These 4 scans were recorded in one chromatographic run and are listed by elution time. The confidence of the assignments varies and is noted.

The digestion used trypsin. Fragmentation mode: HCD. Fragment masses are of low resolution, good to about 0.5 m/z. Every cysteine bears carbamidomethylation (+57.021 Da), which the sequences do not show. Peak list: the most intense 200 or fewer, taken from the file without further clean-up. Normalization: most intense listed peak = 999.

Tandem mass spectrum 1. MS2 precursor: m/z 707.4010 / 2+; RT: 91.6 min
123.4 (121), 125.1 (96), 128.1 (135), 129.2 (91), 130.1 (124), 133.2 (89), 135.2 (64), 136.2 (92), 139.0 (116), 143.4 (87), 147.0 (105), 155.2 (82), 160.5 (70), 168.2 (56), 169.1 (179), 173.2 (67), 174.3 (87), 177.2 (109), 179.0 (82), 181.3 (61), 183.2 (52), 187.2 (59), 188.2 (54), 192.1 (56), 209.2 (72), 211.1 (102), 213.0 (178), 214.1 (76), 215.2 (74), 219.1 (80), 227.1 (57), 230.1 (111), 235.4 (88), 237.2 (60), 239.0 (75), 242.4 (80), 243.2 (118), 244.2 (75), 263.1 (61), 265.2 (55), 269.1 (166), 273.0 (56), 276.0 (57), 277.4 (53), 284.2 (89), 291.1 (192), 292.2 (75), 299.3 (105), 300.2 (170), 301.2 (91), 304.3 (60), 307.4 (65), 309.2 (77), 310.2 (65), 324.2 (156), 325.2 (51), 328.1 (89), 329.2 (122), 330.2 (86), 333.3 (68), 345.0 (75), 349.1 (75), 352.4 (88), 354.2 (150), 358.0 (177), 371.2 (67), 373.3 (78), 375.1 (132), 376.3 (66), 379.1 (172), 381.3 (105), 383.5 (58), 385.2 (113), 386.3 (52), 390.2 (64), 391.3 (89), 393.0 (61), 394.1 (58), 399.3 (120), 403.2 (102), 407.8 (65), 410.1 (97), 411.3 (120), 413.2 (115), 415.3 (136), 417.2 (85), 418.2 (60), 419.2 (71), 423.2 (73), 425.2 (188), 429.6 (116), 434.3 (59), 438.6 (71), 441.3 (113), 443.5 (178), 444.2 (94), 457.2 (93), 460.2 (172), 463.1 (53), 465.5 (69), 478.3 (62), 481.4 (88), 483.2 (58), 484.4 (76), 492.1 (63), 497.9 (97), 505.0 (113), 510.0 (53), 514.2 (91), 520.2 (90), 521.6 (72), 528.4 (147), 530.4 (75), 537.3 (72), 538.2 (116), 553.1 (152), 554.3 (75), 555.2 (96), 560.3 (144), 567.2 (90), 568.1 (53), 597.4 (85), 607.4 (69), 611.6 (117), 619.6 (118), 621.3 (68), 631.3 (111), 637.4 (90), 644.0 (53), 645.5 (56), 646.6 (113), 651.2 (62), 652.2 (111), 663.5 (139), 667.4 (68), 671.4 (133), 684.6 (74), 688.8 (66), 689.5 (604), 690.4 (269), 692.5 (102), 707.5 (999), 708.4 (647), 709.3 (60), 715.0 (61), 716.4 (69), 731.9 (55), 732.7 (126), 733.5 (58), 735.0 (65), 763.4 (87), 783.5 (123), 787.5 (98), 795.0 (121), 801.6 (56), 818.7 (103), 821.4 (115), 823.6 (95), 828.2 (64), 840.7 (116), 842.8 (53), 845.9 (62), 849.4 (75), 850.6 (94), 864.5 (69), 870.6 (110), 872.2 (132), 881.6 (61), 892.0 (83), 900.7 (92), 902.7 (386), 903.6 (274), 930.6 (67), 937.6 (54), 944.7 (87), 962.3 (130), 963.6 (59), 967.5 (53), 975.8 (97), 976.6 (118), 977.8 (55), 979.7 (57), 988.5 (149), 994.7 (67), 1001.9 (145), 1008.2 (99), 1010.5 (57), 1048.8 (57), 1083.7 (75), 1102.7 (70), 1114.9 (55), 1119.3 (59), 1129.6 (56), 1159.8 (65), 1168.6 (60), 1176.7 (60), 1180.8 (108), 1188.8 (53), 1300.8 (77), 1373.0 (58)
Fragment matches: y5 (645.5) | y6 (732.7) | y8 (902.7) | y10 (1114.9) | y12 (1300.8) | b3 (300.2) | a2 (143.4) | y6 isotope (733.5) | y8 isotope (903.6)
Top hit: IGEIVGLSELEVR
ID confidence: 65%
Next best: something unlisted (35%)

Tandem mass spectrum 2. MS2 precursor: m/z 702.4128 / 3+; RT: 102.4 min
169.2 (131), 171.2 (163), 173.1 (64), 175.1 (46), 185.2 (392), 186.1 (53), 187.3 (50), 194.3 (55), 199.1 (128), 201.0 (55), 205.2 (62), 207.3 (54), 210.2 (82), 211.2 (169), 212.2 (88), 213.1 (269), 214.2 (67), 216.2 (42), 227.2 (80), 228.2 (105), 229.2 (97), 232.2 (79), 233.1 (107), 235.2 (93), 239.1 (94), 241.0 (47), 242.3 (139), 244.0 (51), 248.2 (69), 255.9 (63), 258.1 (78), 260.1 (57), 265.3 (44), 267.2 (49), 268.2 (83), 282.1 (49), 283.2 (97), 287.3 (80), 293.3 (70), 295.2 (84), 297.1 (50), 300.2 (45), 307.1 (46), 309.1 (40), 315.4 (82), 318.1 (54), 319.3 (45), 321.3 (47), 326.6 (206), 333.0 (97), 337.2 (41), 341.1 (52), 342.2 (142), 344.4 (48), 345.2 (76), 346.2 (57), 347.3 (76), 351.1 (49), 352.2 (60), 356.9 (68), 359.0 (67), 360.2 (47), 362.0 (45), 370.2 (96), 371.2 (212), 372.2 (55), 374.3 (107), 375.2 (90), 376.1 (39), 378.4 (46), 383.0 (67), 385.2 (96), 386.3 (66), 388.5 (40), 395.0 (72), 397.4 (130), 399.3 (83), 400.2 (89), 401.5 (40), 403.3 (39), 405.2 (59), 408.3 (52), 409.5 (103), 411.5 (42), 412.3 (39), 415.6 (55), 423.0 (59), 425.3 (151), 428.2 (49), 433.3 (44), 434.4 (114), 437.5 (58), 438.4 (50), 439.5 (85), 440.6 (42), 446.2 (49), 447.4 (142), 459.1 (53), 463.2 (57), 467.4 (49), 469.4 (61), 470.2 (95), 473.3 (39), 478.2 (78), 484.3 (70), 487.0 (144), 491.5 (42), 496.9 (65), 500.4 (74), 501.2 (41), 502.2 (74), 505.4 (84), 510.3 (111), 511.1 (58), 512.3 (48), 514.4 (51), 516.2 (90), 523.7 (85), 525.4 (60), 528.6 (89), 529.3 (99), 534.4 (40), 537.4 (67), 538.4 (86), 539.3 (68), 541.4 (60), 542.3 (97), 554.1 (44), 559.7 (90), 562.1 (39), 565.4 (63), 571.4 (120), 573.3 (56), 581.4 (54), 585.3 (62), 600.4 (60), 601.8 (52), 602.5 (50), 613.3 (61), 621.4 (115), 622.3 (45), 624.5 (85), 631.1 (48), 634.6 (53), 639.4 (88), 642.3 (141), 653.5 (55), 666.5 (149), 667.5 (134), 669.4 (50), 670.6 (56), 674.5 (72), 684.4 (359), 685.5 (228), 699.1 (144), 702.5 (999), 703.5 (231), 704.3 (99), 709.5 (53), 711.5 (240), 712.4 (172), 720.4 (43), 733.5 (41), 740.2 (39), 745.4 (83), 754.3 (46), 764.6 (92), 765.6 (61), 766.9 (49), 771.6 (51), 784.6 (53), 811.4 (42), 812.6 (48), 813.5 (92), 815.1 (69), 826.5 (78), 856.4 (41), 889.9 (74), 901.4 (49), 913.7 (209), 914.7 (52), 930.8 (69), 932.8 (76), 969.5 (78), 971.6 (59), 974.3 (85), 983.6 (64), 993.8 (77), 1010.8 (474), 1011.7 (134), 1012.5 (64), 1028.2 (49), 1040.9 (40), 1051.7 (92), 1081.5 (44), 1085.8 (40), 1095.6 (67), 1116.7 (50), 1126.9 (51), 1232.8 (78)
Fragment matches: y6 (711.5) | y7 (812.6) | y8 (913.7) | y9 (1010.8) | b2 (213.1) | b3 (326.6) | b4 (439.5) | b6 (666.5) | b10 (1095.6) | a2 (185.2) | y8 isotope (914.7) | y9 isotope (1011.7)
Top hit: IVLLVQDDQAPTTPLLQIK
ID confidence: 90%

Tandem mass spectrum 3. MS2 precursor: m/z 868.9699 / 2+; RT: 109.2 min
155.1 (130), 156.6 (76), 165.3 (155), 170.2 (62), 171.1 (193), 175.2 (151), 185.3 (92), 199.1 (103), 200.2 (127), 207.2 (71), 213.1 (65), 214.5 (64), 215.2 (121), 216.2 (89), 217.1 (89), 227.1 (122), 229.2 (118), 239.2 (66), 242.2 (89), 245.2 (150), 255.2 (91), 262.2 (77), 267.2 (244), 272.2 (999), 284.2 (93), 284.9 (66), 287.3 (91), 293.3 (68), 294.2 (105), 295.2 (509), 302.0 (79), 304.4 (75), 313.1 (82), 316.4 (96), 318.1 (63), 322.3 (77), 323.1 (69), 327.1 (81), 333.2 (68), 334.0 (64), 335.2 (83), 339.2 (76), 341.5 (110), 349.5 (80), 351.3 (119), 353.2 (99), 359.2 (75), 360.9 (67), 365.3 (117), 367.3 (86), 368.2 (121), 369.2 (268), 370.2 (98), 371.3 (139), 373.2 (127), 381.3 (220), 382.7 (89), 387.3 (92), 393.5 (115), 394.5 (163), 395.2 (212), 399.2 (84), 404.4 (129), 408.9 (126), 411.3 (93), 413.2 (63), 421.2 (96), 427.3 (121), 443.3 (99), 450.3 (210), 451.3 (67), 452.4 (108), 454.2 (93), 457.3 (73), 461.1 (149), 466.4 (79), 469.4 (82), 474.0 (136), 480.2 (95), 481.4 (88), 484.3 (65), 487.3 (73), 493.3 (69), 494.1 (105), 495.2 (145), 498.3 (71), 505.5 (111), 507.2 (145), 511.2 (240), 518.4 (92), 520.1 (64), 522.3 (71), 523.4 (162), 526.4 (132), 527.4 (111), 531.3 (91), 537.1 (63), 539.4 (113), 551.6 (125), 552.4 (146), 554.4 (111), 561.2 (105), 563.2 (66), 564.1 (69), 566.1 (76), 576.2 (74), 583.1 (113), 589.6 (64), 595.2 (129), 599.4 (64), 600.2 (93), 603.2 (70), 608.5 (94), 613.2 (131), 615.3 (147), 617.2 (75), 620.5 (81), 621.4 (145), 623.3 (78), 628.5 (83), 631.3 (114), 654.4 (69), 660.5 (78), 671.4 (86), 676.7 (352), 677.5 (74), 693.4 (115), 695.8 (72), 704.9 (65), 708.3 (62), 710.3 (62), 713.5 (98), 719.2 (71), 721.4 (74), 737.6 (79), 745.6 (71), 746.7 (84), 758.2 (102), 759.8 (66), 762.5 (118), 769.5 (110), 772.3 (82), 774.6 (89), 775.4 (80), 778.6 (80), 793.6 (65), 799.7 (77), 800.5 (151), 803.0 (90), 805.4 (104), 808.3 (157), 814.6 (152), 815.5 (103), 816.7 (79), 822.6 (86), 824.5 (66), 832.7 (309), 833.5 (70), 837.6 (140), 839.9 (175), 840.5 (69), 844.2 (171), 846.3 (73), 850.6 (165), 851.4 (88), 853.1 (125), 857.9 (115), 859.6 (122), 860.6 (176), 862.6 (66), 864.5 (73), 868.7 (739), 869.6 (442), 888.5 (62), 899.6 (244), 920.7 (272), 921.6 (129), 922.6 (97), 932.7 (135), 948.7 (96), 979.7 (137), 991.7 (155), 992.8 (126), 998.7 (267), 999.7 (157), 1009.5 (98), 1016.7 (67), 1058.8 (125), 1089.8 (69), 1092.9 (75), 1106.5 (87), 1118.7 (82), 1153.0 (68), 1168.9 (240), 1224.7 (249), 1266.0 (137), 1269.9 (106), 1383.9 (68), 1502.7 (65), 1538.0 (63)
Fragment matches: y1 (175.2) | y2 (272.2) | y3 (387.3) | y7 (800.5) | y8 (899.6) | y9 (998.7) | y11 (1168.9) | y12 (1269.9) | b7-H2O (608.5) | b12-H2O (1089.8) | b5-H2O or y8++ (450.3) | y9 isotope (999.7)
Top hit: EAPGLTGIVVGLGWDPR
ID confidence: 90%

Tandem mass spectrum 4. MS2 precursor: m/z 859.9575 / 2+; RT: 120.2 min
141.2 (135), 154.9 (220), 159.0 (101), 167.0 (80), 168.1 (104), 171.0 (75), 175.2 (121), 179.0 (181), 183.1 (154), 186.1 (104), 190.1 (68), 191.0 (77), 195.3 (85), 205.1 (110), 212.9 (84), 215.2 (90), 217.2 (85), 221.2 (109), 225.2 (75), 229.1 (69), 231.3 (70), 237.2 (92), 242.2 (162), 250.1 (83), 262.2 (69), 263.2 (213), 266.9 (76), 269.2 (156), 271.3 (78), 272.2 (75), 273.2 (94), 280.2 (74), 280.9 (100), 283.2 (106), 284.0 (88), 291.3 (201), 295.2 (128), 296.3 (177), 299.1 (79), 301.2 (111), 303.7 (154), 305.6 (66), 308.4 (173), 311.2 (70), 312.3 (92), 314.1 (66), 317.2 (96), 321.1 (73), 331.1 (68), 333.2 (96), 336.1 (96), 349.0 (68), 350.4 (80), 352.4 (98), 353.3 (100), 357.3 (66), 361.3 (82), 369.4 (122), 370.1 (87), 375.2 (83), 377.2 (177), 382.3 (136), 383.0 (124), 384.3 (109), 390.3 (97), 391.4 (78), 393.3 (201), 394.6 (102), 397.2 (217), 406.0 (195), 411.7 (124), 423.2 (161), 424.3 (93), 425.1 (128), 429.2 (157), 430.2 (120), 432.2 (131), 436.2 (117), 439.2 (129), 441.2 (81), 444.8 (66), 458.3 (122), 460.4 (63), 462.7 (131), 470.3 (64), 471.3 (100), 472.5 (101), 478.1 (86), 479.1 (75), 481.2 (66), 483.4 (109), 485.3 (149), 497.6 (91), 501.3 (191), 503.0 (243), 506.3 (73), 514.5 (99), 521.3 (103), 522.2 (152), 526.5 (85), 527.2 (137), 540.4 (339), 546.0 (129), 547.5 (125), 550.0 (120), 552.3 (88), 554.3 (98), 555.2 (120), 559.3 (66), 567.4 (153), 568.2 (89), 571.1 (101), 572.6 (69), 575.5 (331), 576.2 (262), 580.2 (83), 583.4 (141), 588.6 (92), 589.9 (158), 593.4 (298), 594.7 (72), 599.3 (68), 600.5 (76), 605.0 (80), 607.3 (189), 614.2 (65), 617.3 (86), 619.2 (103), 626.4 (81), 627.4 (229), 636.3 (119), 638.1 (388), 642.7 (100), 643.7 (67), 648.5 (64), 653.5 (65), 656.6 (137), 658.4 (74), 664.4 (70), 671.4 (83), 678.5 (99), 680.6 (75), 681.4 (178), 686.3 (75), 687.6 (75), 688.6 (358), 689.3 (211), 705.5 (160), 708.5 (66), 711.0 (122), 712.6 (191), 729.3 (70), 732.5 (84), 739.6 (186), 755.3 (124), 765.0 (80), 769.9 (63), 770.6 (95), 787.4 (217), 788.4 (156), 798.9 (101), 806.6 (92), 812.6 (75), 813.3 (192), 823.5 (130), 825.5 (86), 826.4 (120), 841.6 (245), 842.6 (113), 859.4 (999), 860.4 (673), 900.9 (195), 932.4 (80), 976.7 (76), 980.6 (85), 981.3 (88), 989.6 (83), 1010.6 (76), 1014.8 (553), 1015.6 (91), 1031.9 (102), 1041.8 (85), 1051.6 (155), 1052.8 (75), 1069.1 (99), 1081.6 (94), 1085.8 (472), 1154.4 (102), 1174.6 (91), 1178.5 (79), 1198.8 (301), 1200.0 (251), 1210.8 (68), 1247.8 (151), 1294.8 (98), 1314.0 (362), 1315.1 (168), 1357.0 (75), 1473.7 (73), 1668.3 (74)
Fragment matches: y1 (175.2) | y4 (460.4) | y5 (575.5) | y6 (688.6) | y9 (1014.8) | y10 (1085.8) | y11 (1198.8) | y12 (1314.0) | b2 (221.2) | b5 (521.3) | b7 (705.5) | y7-NH3 (770.6) | y9 isotope (1015.6) | y11 isotope (1200.0) | y12 isotope (1315.1)
Top hit: YGGQDLANIVIDLATR
ID confidence: 99%